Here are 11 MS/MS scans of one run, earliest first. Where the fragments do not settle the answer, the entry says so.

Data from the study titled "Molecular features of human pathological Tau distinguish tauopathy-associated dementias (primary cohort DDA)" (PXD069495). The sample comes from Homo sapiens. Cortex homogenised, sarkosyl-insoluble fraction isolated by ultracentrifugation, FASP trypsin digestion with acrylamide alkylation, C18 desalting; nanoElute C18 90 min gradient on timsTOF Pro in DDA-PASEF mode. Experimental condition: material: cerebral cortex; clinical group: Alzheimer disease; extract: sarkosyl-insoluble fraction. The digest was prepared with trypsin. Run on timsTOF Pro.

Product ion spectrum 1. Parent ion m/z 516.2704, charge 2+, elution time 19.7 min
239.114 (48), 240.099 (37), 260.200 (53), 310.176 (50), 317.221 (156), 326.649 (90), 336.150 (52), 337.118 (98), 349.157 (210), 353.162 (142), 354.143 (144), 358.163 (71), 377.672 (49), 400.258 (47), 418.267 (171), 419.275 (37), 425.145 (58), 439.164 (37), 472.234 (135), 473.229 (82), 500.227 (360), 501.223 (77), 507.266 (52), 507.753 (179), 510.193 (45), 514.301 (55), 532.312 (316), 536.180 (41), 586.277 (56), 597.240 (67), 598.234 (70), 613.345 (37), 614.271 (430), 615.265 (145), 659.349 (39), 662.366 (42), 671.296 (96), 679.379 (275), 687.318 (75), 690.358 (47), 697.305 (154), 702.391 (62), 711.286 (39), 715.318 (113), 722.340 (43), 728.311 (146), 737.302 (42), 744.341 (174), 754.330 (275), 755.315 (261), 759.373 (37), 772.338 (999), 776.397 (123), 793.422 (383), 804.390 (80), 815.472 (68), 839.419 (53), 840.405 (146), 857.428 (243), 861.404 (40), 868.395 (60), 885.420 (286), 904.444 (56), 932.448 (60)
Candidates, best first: no peptide assigned

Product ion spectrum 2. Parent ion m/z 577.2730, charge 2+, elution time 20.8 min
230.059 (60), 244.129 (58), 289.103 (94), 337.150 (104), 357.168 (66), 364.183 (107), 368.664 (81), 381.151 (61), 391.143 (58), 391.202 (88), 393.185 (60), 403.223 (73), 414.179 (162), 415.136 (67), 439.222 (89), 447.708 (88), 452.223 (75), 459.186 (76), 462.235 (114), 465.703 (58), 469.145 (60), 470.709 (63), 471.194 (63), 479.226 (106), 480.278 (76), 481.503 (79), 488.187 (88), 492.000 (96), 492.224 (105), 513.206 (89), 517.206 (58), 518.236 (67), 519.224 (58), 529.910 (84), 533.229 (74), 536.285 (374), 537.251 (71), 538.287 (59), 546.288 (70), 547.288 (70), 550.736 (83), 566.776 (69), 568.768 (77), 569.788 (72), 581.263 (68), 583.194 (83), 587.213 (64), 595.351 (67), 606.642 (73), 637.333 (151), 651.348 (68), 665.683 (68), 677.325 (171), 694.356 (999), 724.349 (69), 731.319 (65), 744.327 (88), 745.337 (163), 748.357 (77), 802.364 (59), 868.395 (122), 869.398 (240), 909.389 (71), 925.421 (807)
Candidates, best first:
1. EVGC[Propionamide]GTGANFK | 0.99
Molecular formula: C48H76N14O17S
Matched intensity: 39%
Protein match: Thiol S-methyltransferase TMT1A (TMT1A, Q9H8H3)
Order taken from the database: E1-V2, G7-K11
Interpreted peaks:
230.059 60 ?
244.129 58 ?
289.103 94 ?
337.150 104 ?
357.168 66 ?
364.183 107 ?
368.664 81 ?
381.151 61 ?
391.143 58 ?
391.202 88 y3-NH3
393.185 60 ?
403.223 73 ?
414.179 162 ?
415.136 67 ?
439.222 89 ?
447.708 88 ?
452.223 75 ?
459.186 76 ?
462.235 114 y4-NH3
465.703 58 ?
469.145 60 ?
470.709 63 ?
471.194 63 ?
479.226 106 ?
480.278 76 ?
481.503 79 ?
488.187 88 ?
492.000 96 ?
492.224 105 ?
513.206 89 ?
517.206 58 b5
518.236 67 ?
519.224 58 ?
529.910 84 ?
533.229 74 ?
536.285 374 y5
537.251 71 ?
538.287 59 ?
546.288 70 ?
547.288 70 ?
550.736 83 ?
566.776 69 ?
568.768 77 ?
569.788 72 ?
581.263 68 ?
583.194 83 ?
587.213 64 ?
595.351 67 ?
606.642 73 ?
637.333 151 y6
651.348 68 ?
665.683 68 ?
677.325 171 y7-NH3
694.356 999 y7
724.349 69 ?
731.319 65 ?
744.327 88 ?
745.337 163 ?
748.357 77 ?
802.364 59 ?
868.395 122 y8
869.398 240 ?
909.389 71 ?
925.421 807 y9

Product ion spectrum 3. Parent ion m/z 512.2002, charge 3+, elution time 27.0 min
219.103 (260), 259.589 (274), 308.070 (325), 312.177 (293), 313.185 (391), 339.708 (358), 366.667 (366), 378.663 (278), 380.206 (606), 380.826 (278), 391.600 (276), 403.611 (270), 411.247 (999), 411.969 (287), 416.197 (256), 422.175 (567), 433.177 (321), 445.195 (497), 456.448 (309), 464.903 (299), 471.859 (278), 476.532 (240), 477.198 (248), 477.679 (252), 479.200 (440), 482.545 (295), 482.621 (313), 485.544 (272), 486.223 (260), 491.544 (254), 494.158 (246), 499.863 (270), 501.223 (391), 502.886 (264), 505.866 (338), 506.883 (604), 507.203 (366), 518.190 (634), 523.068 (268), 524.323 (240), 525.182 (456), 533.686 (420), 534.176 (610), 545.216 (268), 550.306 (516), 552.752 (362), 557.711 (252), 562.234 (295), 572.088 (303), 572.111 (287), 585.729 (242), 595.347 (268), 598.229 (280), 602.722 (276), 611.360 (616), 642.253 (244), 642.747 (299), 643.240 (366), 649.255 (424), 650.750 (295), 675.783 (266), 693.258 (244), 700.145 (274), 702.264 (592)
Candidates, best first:
1. QEDSGGSSSNSSSSSE isolated at M+3 | 0.60
Interpreted peaks:
219.103 260 ?
259.589 274 ?
308.070 325 ?
312.177 293 ?
313.185 391 ?
339.708 358 ?
366.667 366 ?
378.663 278 ?
380.206 606 ?
380.826 278 ?
391.600 276 ?
403.611 270 ?
411.247 999 ?
411.969 287 ?
416.197 256 ?
422.175 567 ?
433.177 321 ?
445.195 497 ?
456.448 309 ?
464.903 299 ?
471.859 278 ?
476.532 240 ?
477.198 248 ?
477.679 252 ?
479.200 440 ?
482.545 295 ?
482.621 313 ?
485.544 272 ?
486.223 260 ?
491.544 254 ?
494.158 246 ?
499.863 270 ?
501.223 391 ?
502.886 264 ?
505.866 338 ?
506.883 604 ?
507.203 366 ?
518.190 634 ?
523.068 268 ?
524.323 240 ?
525.182 456 ?
533.686 420 ?
534.176 610 ?
545.216 268 ?
550.306 516 ?
552.752 362 ?
557.711 252 ?
562.234 295 ?
572.088 303 ?
572.111 287 ?
585.729 242 ?
595.347 268 ?
598.229 280 ?
602.722 276 ?
611.360 616 ?
642.253 244 ?
642.747 299 ?
643.240 366 b7-H2O
649.255 424 ?
650.750 295 ?
675.783 266 ?
693.258 244 ?
700.145 274 ?
702.264 592 ?

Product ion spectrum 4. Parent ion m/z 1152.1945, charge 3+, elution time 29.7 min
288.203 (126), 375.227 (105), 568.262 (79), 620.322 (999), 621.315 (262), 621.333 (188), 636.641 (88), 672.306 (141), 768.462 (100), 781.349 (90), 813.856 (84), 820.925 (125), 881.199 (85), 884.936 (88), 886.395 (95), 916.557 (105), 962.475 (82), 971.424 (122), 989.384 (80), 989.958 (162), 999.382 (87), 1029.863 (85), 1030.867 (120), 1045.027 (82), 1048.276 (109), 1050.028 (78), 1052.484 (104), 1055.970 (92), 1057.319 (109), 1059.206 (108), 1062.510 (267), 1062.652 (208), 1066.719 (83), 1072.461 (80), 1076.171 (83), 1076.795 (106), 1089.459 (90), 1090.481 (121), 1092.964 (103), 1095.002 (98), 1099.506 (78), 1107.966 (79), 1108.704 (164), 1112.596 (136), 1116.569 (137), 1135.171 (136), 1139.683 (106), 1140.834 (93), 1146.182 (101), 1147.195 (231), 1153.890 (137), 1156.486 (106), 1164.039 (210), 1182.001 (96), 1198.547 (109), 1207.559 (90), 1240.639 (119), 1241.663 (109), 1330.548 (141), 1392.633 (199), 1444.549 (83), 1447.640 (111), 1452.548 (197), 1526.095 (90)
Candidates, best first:
1. EVAENQQNQSSDPEEEKGSQ[Deamidated]PPPAAESQSSLR | 0.20
2. EVAENQQNQSSDPEEEKGSQPPPAAESQSSLR isolated at M+1 | 0.10
3. EVAENQQN[Deamidated]QSSDPEEEKGSQPPPAAESQSSLR | 0.10
4. EVAENQQNQSSDPEEEKGSQPPPAAESQ[Deamidated]SSLR | 0.05
Interpreted peaks for the first candidate:
288.203 126 y2
375.227 105 ?
568.262 79 ?
620.322 999 y12^2
621.315 262 ?
621.333 188 ?
636.641 88 ?
672.306 141 ?
768.462 100 ?
781.349 90 b7-H2O
813.856 84 ?
820.925 125 y16^2
881.199 85 ?
884.936 88 ?
886.395 95 ?
916.557 105 ?
962.475 82 ?
971.424 122 ?
989.384 80 ?
989.958 162 ?
999.382 87 ?
1029.863 85 ?
1030.867 120 ?
1045.027 82 ?
1048.276 109 ?
1050.028 78 ?
1052.484 104 ?
1055.970 92 ?
1057.319 109 ?
1059.206 108 ?
1062.510 267 ?
1062.652 208 ?
1066.719 83 ?
1072.461 80 ?
1076.171 83 ?
1076.795 106 ?
1089.459 90 ?
1090.481 121 ?
1092.964 103 ?
1095.002 98 ?
1099.506 78 ?
1107.966 79 ?
1108.704 164 ?
1112.596 136 ?
1116.569 137 ?
1135.171 136 ?
1139.683 106 ?
1140.834 93 ?
1146.182 101 precursor-H2O^3
1147.195 231 ?
1153.890 137 ?
1156.486 106 ?
1164.039 210 y22^2
1182.001 96 ?
1198.547 109 y23-H2O^2
1207.559 90 y23^2
1240.639 119 ?
1241.663 109 ?
1330.548 141 b12
1392.633 199 y26^2
1444.549 83 ?
1447.640 111 y27-H2O^2
1452.548 197 ?
1526.095 90 ?

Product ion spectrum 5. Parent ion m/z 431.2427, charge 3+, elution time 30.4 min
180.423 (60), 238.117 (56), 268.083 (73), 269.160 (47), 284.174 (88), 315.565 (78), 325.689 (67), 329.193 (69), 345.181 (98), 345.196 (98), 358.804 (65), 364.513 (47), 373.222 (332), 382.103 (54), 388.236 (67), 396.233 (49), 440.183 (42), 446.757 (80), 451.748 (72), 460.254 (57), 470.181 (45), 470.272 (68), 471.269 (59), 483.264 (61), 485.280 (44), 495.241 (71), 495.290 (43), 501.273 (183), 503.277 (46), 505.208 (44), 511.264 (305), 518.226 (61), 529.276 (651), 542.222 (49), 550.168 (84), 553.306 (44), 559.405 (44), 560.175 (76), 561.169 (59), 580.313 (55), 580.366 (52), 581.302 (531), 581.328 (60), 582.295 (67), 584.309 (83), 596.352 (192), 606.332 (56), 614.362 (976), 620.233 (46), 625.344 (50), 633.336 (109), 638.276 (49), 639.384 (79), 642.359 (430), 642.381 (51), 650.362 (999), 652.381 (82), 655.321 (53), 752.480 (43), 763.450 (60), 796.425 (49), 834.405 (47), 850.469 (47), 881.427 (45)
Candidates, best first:
1. SRTPSLPT[Dehydrated]PPTR | 0.90
Molecular formula: C56H94N18O17
Matched intensity: 53%
Protein match: Microtubule-associated protein tau (MAPT, P10636)
Order taken from the database: S1-P4, P10-R12
Interpreted peaks:
180.423 60 ?
238.117 56 ?
268.083 73 ?
269.160 47 ?
284.174 88 ?
315.565 78 ?
325.689 67 y6^2
329.193 69 ?
345.181 98 ?
345.196 98 ?
358.804 65 ?
364.513 47 ?
373.222 332 y3
382.103 54 ?
388.236 67 ?
396.233 49 ?
440.183 42 ?
446.757 80 ?
451.748 72 b9-NH3^2
460.254 57 b9^2
470.181 45 ?
470.272 68 y4
471.269 59 ?
483.264 61 ?
485.280 44 ?
495.241 71 ?
495.290 43 ?
501.273 183 ?
503.277 46 ?
505.208 44 ?
511.264 305 b5-H2O
518.226 61 ?
529.276 651 b5
542.222 49 ?
550.168 84 ?
553.306 44 y5
559.405 44 ?
560.175 76 ?
561.169 59 ?
580.313 55 ?
580.366 52 ?
581.302 531 ?
581.328 60 ?
582.295 67 ?
584.309 83 ?
596.352 192 ?
606.332 56 ?
614.362 976 a6
620.233 46 ?
625.344 50 ?
633.336 109 y6-NH3
638.276 49 ?
639.384 79 ?
642.359 430 b6
642.381 51 ?
650.362 999 y6
652.381 82 ?
655.321 53 ?
752.480 43 ?
763.450 60 y7
796.425 49 ?
834.405 47 ?
850.469 47 y8
881.427 45 ?

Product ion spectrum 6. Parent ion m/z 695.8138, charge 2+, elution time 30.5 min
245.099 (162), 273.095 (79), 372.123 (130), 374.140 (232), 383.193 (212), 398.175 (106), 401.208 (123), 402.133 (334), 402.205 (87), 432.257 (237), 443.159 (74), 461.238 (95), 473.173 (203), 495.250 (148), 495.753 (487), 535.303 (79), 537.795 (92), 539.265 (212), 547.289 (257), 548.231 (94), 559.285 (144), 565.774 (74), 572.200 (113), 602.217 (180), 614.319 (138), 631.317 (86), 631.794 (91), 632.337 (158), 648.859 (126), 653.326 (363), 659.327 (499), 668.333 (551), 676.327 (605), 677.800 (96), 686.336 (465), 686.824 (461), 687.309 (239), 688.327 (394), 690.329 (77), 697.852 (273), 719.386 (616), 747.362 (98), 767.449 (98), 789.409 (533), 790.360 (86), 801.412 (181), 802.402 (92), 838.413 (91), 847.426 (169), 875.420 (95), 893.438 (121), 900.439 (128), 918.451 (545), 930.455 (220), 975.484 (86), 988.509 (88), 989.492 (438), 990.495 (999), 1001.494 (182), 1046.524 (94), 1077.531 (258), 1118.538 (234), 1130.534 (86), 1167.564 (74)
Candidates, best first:
1. FMTM[Oxidation]NAEDEKR isolated at M+3 | 0.45
Interpreted peaks:
245.099 162 ?
273.095 79 ?
372.123 130 ?
374.140 232 ?
383.193 212 ?
398.175 106 ?
401.208 123 ?
402.133 334 ?
402.205 87 ?
432.257 237 y3
443.159 74 ?
461.238 95 ?
473.173 203 ?
495.250 148 ?
495.753 487 ?
535.303 79 ?
537.795 92 ?
539.265 212 ?
547.289 257 y4
548.231 94 ?
559.285 144 ?
565.774 74 ?
572.200 113 ?
602.217 180 ?
614.319 138 ?
631.317 86 ?
631.794 91 ?
632.337 158 ?
648.859 126 ?
653.326 363 ?
659.327 499 ?
668.333 551 ?
676.327 605 y5
677.800 96 ?
686.336 465 ?
686.824 461 ?
687.309 239 ?
688.327 394 ?
690.329 77 ?
697.852 273 ?
719.386 616 ?
747.362 98 y6
767.449 98 ?
789.409 533 ?
790.360 86 ?
801.412 181 ?
802.402 92 ?
838.413 91 ?
847.426 169 ?
875.420 95 ?
893.438 121 ?
900.439 128 ?
918.451 545 ?
930.455 220 ?
975.484 86 ?
988.509 88 ?
989.492 438 ?
990.495 999 ?
1001.494 182 ?
1046.524 94 ?
1077.531 258 ?
1118.538 234 ?
1130.534 86 ?
1167.564 74 ?

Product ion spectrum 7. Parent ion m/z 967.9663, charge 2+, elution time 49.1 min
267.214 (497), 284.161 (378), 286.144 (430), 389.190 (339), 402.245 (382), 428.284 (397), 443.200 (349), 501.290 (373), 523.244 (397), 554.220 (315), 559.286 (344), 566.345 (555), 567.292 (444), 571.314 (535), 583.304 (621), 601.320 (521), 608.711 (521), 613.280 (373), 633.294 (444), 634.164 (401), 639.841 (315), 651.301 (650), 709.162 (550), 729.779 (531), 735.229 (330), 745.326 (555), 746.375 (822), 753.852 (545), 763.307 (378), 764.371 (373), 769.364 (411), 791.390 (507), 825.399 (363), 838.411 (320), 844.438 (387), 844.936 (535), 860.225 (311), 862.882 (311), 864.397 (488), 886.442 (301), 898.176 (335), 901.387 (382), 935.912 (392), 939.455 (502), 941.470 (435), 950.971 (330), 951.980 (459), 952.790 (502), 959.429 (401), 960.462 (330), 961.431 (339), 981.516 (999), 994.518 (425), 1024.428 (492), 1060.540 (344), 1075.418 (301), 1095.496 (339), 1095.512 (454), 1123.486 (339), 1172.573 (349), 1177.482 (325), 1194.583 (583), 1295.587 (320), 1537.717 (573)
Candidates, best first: unidentified

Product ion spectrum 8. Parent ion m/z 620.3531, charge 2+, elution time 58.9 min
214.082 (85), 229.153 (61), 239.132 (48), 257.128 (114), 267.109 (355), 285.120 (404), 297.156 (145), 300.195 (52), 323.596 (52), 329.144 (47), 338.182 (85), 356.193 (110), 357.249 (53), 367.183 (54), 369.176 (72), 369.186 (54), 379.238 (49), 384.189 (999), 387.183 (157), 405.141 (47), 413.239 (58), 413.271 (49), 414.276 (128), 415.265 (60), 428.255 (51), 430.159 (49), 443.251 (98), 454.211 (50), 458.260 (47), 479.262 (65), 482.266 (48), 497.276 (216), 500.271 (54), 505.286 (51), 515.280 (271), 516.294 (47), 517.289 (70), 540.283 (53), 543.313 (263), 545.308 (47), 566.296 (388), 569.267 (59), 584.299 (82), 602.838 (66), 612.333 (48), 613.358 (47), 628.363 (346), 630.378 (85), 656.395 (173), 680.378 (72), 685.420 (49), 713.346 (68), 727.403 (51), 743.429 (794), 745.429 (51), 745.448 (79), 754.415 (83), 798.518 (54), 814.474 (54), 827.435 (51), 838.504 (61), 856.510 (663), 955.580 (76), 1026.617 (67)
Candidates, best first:
1. PTGQLSVVPWR | 0.45
Interpreted peaks:
214.082 85 ?
229.153 61 ?
239.132 48 ?
257.128 114 ?
267.109 355 ?
285.120 404 ?
297.156 145 ?
300.195 52 int(LSV)
323.596 52 ?
329.144 47 ?
338.182 85 ?
356.193 110 a4
357.249 53 ?
367.183 54 ?
369.176 72 ?
369.186 54 ?
379.238 49 ?
384.189 999 b4
387.183 157 ?
405.141 47 ?
413.239 58 ?
413.271 49 ?
414.276 128 ?
415.265 60 ?
428.255 51 int(QLSV)
430.159 49 ?
443.251 98 ?
454.211 50 ?
458.260 47 y3
479.262 65 b5-H2O
482.266 48 ?
497.276 216 b5
500.271 54 ?
505.286 51 ?
515.280 271 ?
516.294 47 ?
517.289 70 ?
540.283 53 y4-NH3
543.313 263 ?
545.308 47 ?
566.296 388 b6-H2O
569.267 59 ?
584.299 82 b6
602.838 66 ?
612.333 48 ?
613.358 47 ?
628.363 346 ?
630.378 85 ?
656.395 173 y5
680.378 72 ?
685.420 49 ?
713.346 68 ?
727.403 51 ?
743.429 794 y6
745.429 51 ?
745.448 79 ?
754.415 83 ?
798.518 54 ?
814.474 54 ?
827.435 51 ?
838.504 61 y7-H2O
856.510 663 y7
955.580 76 ?
1026.617 67 ?

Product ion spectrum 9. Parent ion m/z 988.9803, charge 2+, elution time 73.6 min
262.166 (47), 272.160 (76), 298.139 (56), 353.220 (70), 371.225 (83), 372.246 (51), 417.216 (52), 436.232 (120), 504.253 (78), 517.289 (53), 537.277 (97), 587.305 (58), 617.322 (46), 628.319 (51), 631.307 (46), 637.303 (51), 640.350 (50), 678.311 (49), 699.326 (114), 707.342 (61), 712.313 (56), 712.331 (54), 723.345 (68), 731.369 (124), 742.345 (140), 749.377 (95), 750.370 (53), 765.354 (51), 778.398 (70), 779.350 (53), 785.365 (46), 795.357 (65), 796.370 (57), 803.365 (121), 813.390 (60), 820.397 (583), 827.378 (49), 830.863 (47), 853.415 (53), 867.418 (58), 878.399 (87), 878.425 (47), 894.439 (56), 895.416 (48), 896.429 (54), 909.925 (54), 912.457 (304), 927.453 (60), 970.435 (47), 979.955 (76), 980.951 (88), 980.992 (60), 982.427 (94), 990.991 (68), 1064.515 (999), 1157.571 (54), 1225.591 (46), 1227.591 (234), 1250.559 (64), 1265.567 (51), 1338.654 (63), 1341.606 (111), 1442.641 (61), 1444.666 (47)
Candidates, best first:
1. AVTVYTNYPFPGETFNR isolated at M+1 | 0.90
Molecular formula: C92H130N22O27
Matched intensity: 54%
Protein match: Glycogen debranching enzyme (AGL, P35573)
Order taken from the database: A1-T3, Y5-T6, P9-F10, G12-E13, F15-R17
Interpreted peaks:
262.166 47 ?
272.160 76 b3
298.139 56 ?
353.220 70 b4-H2O
371.225 83 b4
372.246 51 ?
417.216 52 ?
436.232 120 y3
504.253 78 ?
517.289 53 ?
537.277 97 y4
587.305 58 ?
617.322 46 b6-H2O
628.319 51 ?
631.307 46 ?
637.303 51 ?
640.350 50 ?
678.311 49 ?
699.326 114 ?
707.342 61 ?
712.313 56 ?
712.331 54 ?
723.345 68 y6
731.369 124 b7-H2O
742.345 140 ?
749.377 95 b7
750.370 53 ?
765.354 51 ?
778.398 70 ?
779.350 53 ?
785.365 46 ?
795.357 65 ?
796.370 57 ?
803.365 121 y13^2
813.390 60 ?
820.397 583 y7
827.378 49 ?
830.863 47 ?
853.415 53 ?
867.418 58 ?
878.399 87 ?
878.425 47 ?
894.439 56 b8-H2O
895.416 48 b8-NH3
896.429 54 ?
909.925 54 ?
912.457 304 b8
927.453 60 ?
970.435 47 ?
979.955 76 precursor-NH3^2
980.951 88 ?
980.992 60 ?
982.427 94 ?
990.991 68 ?
1064.515 999 y9
1157.571 54 ?
1225.591 46 ?
1227.591 234 y10
1250.559 64 ?
1265.567 51 ?
1338.654 63 ?
1341.606 111 y11
1442.641 61 ?
1444.666 47 ?

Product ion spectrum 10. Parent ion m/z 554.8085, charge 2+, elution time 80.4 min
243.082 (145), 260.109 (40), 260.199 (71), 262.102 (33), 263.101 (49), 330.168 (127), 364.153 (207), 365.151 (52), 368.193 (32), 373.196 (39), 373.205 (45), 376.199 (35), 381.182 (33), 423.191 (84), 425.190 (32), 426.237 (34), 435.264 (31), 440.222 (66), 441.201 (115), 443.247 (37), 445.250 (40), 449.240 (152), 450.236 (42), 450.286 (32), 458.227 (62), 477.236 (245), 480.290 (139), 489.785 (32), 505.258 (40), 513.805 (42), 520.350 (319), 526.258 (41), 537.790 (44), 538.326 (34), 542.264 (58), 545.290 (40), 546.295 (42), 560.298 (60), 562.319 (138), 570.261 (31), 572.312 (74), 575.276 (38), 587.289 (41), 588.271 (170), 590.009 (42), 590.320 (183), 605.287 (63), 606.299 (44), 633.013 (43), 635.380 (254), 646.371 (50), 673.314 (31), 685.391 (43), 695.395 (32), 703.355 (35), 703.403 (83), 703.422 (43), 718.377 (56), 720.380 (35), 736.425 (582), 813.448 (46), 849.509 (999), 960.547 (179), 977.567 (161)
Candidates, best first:
1. MQLTDFILK | 0.99
Molecular formula: C51H85N11O14S
Matched intensity: 58%
Protein match: Large ribosomal subunit protein eL14 (RPL14, P50914)
Order taken from the database: F6-I7, L8-K9
Interpreted peaks:
243.082 145 b2-NH3
260.109 40 b2
260.199 71 y2
262.102 33 ?
263.101 49 ?
330.168 127 int(LTD)
364.153 207 int(TDF)
365.151 52 ?
368.193 32 ?
373.196 39 b3
373.205 45 ?
376.199 35 ?
381.182 33 ?
423.191 84 ?
425.190 32 ?
426.237 34 ?
435.264 31 ?
440.222 66 ?
441.201 115 ?
443.247 37 ?
445.250 40 ?
449.240 152 ?
450.236 42 ?
450.286 32 ?
458.227 62 int(QLTD)
477.236 245 int(LTDF)
480.290 139 y8-H2O^2
489.785 32 ?
505.258 40 ?
513.805 42 ?
520.350 319 y4
526.258 41 ?
537.790 44 ?
538.326 34 ?
542.264 58 ?
545.290 40 ?
546.295 42 precursor-NH3^2
560.298 60 ?
562.319 138 ?
570.261 31 ?
572.312 74 ?
575.276 38 ?
587.289 41 ?
588.271 170 ?
590.009 42 ?
590.320 183 ?
605.287 63 ?
606.299 44 ?
633.013 43 ?
635.380 254 y5
646.371 50 ?
673.314 31 ?
685.391 43 ?
695.395 32 ?
703.355 35 ?
703.403 83 ?
703.422 43 ?
718.377 56 ?
720.380 35 ?
736.425 582 y6
813.448 46 ?
849.509 999 y7
960.547 179 y8-NH3
977.567 161 y8

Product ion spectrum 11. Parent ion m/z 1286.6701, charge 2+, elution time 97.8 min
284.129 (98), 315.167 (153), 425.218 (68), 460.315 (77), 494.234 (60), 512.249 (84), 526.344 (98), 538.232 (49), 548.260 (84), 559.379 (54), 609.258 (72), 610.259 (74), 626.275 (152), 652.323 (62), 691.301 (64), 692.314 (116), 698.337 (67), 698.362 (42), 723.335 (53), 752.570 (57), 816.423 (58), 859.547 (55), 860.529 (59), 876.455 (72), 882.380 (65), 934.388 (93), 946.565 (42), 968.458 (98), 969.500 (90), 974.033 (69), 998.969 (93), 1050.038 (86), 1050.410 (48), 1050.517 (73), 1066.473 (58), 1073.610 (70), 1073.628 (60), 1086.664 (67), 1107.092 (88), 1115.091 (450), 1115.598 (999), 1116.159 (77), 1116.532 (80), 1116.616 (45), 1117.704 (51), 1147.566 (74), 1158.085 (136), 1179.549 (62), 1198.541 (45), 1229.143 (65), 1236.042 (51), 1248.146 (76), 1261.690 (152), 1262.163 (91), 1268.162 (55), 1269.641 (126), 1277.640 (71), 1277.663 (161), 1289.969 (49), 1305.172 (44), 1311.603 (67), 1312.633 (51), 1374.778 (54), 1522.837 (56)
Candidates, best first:
1. DGGIPADPNN[Deamidated]VFLSTGASDAIVTVLK | 0.30
2. DGGIPADPN[Deamidated]NVFLSTGASDAIVTVLK | 0.20
3. DGGIPADPNNVFLSTGASDAIVTVLK isolated at M+1 | 0.15
Interpreted peaks for the first candidate:
284.129 98 ?
315.167 153 ?
425.218 68 ?
460.315 77 y4
494.234 60 ?
512.249 84 ?
526.344 98 ?
538.232 49 ?
548.260 84 ?
559.379 54 y5
609.258 72 ?
610.259 74 ?
626.275 152 b7
652.323 62 ?
691.301 64 ?
692.314 116 ?
698.337 67 ?
698.362 42 ?
723.335 53 b8
752.570 57 ?
816.423 58 ?
859.547 55 ?
860.529 59 ?
876.455 72 ?
882.380 65 ?
934.388 93 b10-H2O
946.565 42 ?
968.458 98 ?
969.500 90 ?
974.033 69 y19^2
998.969 93 ?
1050.038 86 ?
1050.410 48 ?
1050.517 73 ?
1066.473 58 ?
1073.610 70 ?
1073.628 60 y11
1086.664 67 ?
1107.092 88 y22-NH3^2
1115.091 450 ?
1115.598 999 y22^2
1116.159 77 ?
1116.532 80 ?
1116.616 45 ?
1117.704 51 ?
1147.566 74 ?
1158.085 136 ?
1179.549 62 ?
1198.541 45 b12
1229.143 65 y25^2
1236.042 51 ?
1248.146 76 ?
1261.690 152 y13
1262.163 91 ?
1268.162 55 ?
1269.641 126 ?
1277.640 71 ?
1277.663 161 precursor-H2O^2
1289.969 49 ?
1305.172 44 ?
1311.603 67 b13
1312.633 51 ?
1374.778 54 y14
1522.837 56 ?